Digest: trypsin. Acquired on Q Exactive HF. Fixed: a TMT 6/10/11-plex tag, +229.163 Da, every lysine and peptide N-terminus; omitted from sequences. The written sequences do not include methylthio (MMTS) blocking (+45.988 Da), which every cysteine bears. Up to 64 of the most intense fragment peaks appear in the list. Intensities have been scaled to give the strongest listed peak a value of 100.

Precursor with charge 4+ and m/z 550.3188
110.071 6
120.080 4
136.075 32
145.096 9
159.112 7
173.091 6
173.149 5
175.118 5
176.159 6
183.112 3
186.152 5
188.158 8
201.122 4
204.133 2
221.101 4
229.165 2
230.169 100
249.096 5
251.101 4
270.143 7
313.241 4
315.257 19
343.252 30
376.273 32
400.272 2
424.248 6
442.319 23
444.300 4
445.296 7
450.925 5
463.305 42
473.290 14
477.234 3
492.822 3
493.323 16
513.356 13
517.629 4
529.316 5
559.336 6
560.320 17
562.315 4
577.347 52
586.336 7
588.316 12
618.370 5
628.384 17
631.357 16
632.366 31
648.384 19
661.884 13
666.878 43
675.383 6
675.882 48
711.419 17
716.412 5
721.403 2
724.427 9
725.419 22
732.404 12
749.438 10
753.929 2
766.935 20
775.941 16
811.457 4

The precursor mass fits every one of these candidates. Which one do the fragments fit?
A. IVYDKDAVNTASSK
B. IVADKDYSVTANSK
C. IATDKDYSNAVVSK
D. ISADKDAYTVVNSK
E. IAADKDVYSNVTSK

Answer: B

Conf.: 0.99
Peak labels: [(376.273, "y1"), (463.305, "y2"), (577.347, "y3"), (648.384, "y4"), (343.252, "b1"), (442.319, "b2"), (513.356, "b3"), (628.384, "b4"), (493.323, "b5++"), (632.366, "b7++"), (675.882, "b8++"), (725.419, "b9++"), (775.941, "b10++"), (811.457, "b11++"), (445.296, "y2-H2O"), (559.336, "y3-H2O"), (560.320, "y3-NH3"), (631.357, "y4-NH3"), (732.404, "y5-NH3"), (666.878, "b8-H2O++"), (716.412, "b9-H2O++"), (766.935, "b10-H2O++"), (315.257, "a1"), (145.096, "internal-TA-CO"), (173.091, "internal-TA"), (183.112, "internal-VT-H2O"), (201.122, "internal-VT"), (251.101, "internal-YS"), (473.290, "internal-DK"), (588.316, "internal-DKD"), (136.075, "immonium Y"), (230.169, "whole tag")]